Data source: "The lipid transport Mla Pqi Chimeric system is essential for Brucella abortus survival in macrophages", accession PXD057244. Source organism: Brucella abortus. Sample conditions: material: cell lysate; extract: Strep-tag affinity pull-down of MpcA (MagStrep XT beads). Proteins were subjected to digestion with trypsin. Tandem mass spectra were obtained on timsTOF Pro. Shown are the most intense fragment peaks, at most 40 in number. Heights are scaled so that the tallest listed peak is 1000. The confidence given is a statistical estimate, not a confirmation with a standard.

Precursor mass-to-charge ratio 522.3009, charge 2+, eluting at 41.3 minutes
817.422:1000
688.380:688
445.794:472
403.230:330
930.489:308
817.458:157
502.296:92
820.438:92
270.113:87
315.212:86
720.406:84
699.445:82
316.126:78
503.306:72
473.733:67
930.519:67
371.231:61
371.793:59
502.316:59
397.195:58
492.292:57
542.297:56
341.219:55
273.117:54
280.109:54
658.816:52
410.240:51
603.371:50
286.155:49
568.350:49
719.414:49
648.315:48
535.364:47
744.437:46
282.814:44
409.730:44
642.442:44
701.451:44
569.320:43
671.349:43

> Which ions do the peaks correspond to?
- y2-NH3, 273.117
- int. WV, 286.155
- y3, 403.230
- y4, 502.296
- b4, 542.297
- y5-NH3, 671.349
- y5, 688.380
- y6, 817.422

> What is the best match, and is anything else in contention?
1. LLEWVIDR (0.99)